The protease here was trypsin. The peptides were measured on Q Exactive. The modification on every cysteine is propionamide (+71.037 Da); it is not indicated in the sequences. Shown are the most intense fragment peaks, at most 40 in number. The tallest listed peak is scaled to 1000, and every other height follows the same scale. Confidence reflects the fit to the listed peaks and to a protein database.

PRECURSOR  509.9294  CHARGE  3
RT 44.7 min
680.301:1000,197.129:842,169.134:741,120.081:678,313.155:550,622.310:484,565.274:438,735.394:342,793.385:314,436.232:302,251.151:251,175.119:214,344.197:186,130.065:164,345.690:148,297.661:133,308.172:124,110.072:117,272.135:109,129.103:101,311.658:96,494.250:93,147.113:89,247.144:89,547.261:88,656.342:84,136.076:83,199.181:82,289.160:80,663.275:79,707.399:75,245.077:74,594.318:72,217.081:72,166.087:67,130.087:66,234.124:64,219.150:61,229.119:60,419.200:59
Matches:
  LHGWQLLDEFNR, 0.99
Formula: C70H102N20O19
Precursor mass error: +2.2 ppm
Intensity explained: 60%
Bonds covered: 10 of 11
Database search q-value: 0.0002
Observed mass: 1526.766 Da
Assigned peaks: imm(H) (110.07), imm(F) (120.08), y1 (175.12), internal DE-CO (217.08), internal LD (229.12), internal DE (245.08), b2 (251.15), y2-NH3 (272.14), y2 (289.16), b3 (308.17), b5^2+ (311.66), y3-NH3 (419.20), y3 (436.23), b4 (494.25), y4-H2O (547.26), y4 (565.27), a5 (594.32), b5 (622.31), y5-NH3 (663.28), y5 (680.30), a6 (707.40), b6 (735.39), y6 (793.39)